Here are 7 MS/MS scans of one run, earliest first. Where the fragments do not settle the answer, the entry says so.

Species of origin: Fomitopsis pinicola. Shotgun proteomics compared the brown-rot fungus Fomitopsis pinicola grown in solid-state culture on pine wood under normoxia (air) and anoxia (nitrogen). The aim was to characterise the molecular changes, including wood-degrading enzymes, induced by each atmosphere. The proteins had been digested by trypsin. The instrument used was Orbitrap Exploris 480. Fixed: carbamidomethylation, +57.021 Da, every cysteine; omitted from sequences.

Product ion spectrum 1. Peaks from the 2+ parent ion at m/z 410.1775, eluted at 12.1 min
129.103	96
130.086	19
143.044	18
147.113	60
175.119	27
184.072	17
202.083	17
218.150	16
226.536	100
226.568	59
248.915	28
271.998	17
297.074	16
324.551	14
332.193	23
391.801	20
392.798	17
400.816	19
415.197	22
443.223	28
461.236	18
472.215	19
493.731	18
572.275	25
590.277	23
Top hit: NDEENAK (prob. 95%)
Peak identities:
129.103	96	y1-18
130.086	19	y1-17
143.044	18	unassigned
147.113	60	y1
175.119	27	unassigned
184.072	17	unassigned
202.083	17	a2
218.150	16	y2
226.536	100	unassigned
226.568	59	unassigned
248.915	28	unassigned
271.998	17	unassigned
297.074	16	unassigned
324.551	14	unassigned
332.193	23	y3
391.801	20	unassigned
392.798	17	unassigned
400.816	19	unassigned
415.197	22	unassigned
443.223	28	y4-18
461.236	18	y4
472.215	19	unassigned
493.731	18	unassigned
572.275	25	unassigned
590.277	23	y5

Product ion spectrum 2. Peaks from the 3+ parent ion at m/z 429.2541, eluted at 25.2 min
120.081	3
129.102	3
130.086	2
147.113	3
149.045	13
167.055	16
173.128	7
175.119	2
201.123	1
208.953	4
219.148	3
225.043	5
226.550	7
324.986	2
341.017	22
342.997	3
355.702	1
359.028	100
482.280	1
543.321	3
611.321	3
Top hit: unknown

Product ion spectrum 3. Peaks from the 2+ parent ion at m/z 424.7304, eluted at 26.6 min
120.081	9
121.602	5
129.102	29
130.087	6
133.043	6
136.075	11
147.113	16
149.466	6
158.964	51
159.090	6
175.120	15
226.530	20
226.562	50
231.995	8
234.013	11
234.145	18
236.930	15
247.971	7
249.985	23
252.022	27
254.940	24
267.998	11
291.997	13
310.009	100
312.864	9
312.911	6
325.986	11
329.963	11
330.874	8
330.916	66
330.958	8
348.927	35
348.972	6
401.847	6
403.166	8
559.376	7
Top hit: not identified

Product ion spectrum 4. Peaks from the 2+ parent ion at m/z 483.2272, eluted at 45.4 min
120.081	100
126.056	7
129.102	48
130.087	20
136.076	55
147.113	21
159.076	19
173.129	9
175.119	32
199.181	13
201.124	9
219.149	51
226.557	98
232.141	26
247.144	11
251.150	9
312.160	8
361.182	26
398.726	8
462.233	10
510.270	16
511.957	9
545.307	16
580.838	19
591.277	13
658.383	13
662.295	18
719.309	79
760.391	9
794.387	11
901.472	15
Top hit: FVGWDADR (prob. 70%)
Peak identities:
120.081	100	Imm-F
126.056	7	unassigned
129.102	48	unassigned
130.087	20	unassigned
136.076	55	unassigned
147.113	21	unassigned
159.076	19	unassigned
173.129	9	unassigned
175.119	32	y1
199.181	13	unassigned
201.124	9	unassigned
219.149	51	a2
226.557	98	unassigned
232.141	26	unassigned
247.144	11	b2
251.150	9	unassigned
312.160	8	unassigned
361.182	26	y3
398.726	8	unassigned
462.233	10	unassigned
510.270	16	unassigned
511.957	9	unassigned
545.307	16	unassigned
580.838	19	unassigned
591.277	13	unassigned
658.383	13	unassigned
662.295	18	y5
719.309	79	y6
760.391	9	unassigned
794.387	11	unassigned
901.472	15	unassigned

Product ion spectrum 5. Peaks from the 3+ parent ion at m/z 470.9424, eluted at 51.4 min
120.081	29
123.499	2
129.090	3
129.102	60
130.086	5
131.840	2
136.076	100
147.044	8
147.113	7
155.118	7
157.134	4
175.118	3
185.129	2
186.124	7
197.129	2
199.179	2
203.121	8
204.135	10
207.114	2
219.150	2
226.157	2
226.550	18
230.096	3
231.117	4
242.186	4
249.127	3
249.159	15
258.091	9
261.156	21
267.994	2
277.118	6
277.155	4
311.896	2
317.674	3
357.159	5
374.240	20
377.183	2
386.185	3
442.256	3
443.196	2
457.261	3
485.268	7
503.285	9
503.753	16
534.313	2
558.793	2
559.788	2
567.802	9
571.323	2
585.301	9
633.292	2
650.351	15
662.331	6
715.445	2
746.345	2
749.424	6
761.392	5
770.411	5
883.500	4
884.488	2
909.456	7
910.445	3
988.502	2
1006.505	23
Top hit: VMLAILGKPESPR (prob. 60%)
Peak identities:
120.081	29	unassigned
123.499	2	unassigned
129.090	3	unassigned
129.102	60	unassigned
130.086	5	unassigned
131.840	2	unassigned
136.076	100	unassigned
147.044	8	unassigned
147.113	7	unassigned
155.118	7	unassigned
157.134	4	unassigned
175.118	3	y1
185.129	2	unassigned
186.124	7	unassigned
197.129	2	unassigned
199.179	2	unassigned
203.121	8	a2
204.135	10	unassigned
207.114	2	unassigned
219.150	2	unassigned
226.157	2	unassigned
226.550	18	unassigned
230.096	3	unassigned
231.117	4	b2
242.186	4	unassigned
249.127	3	unassigned
249.159	15	unassigned
258.091	9	unassigned
261.156	21	unassigned
267.994	2	unassigned
277.118	6	unassigned
277.155	4	unassigned
311.896	2	unassigned
317.674	3	unassigned
357.159	5	unassigned
374.240	20	unassigned
377.183	2	unassigned
386.185	3	unassigned
442.256	3	y8^2
443.196	2	unassigned
457.261	3	unassigned
485.268	7	unassigned
503.285	9	unassigned
503.753	16	unassigned
534.313	2	y10^2
558.793	2	unassigned
559.788	2	unassigned
567.802	9	unassigned
571.323	2	unassigned
585.301	9	y5
633.292	2	unassigned
650.351	15	unassigned
662.331	6	unassigned
715.445	2	unassigned
746.345	2	unassigned
749.424	6	unassigned
761.392	5	unassigned
770.411	5	y7
883.500	4	y8
884.488	2	unassigned
909.456	7	unassigned
910.445	3	unassigned
988.502	2	unassigned
1006.505	23	unassigned
Another precursor seems to contribute: YLKPCVFELGGK, charge 3, m/z 470.92; its peaks: y1 147.113, y2 204.135, y3 261.156, b2 277.155, y4 374.240, y5 503.285, y6 650.351, b5 662.331, y7 749.424, y8 909.456, y9 1006.505

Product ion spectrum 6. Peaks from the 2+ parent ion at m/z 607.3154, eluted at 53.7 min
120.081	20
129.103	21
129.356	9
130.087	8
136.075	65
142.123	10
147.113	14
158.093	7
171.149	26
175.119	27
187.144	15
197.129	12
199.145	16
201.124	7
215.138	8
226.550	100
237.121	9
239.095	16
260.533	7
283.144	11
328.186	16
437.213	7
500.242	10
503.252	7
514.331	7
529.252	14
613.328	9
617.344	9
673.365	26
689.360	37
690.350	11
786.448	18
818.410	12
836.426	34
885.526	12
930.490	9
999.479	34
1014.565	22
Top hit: LTYFSENLAR (prob. 75%)
Peak identities:
120.081	20	Imm-F
129.103	21	unassigned
129.356	9	unassigned
130.087	8	unassigned
136.075	65	Imm-Y
142.123	10	unassigned
147.113	14	unassigned
158.093	7	y1-17
171.149	26	unassigned
175.119	27	y1
187.144	15	a2
197.129	12	b2-18
199.145	16	unassigned
201.124	7	unassigned
215.138	8	b2
226.550	100	unassigned
237.121	9	unassigned
239.095	16	unassigned
260.533	7	unassigned
283.144	11	unassigned
328.186	16	unassigned
437.213	7	unassigned
500.242	10	y8^2
503.252	7	unassigned
514.331	7	unassigned
529.252	14	unassigned
613.328	9	unassigned
617.344	9	unassigned
673.365	26	unassigned
689.360	37	y6
690.350	11	unassigned
786.448	18	unassigned
818.410	12	y7-18
836.426	34	y7
885.526	12	unassigned
930.490	9	unassigned
999.479	34	y8
1014.565	22	unassigned

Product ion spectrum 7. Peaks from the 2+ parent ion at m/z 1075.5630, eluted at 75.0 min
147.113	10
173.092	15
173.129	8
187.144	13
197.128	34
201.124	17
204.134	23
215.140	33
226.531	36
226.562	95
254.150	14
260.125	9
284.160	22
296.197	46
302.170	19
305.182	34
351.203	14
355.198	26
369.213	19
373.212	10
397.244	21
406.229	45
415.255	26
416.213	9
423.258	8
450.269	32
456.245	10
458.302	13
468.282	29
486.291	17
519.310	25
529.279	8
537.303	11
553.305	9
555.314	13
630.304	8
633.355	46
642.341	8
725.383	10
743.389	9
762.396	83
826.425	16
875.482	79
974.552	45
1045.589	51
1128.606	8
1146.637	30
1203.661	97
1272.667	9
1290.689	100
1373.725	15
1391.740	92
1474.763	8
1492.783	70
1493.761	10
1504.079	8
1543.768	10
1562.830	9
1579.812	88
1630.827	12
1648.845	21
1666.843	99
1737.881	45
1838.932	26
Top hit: no peptide assigned